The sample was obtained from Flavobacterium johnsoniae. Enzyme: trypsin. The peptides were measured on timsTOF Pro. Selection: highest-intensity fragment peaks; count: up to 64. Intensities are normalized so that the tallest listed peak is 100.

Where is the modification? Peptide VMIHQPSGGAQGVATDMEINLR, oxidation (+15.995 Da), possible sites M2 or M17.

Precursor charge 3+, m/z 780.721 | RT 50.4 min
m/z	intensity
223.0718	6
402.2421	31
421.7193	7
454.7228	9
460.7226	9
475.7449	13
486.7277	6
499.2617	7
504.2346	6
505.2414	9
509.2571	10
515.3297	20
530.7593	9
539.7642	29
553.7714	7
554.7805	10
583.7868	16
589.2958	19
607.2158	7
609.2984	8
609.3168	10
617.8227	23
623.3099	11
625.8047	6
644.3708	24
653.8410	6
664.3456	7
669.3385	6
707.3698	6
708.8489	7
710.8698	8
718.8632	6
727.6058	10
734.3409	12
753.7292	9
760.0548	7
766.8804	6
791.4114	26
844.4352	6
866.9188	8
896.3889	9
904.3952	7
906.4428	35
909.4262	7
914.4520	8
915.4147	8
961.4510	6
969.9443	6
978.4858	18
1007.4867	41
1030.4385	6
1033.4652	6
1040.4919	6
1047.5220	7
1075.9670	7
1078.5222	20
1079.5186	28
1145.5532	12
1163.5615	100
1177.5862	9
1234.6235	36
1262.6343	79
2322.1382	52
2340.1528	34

The ion evidence from y8 at 1007.4867, b12 at 1163.5615 and b13 at 1262.6343 matches a modified M17 and not a modification on M2. The modification is placed on M17, which gives VMIHQPSGGAQGVATDM[+15.9949]EINLR.

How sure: secure, 99%
Interpreted peaks:
* 402.2421 = y3
* 515.3297 = y4
* 530.7593 = y9-H2O²⁺
* 539.7642 = y9²⁺
* 553.7714 = b11²⁺
* 589.2958 = y10²⁺
* 609.2984 = y11-NH3²⁺
* 609.3168 = b5
* 623.3099 = b13-NH3²⁺
* 644.3708 = y5
* 708.8489 = b15-H2O²⁺
* 791.4114 = y6
* 904.3952 = b18-H2O²⁺
* 906.4428 = y7
* 961.4510 = b10-NH3
* 969.9443 = b19²⁺
* 978.4858 = b10
* 1007.4867 = y8
* 1078.5222 = y9
* 1145.5532 = b12-H2O
* 1163.5615 = b12
* 1177.5862 = y10
* 1234.6235 = y11
* 1262.6343 = b13
* 2340.1528 = precursor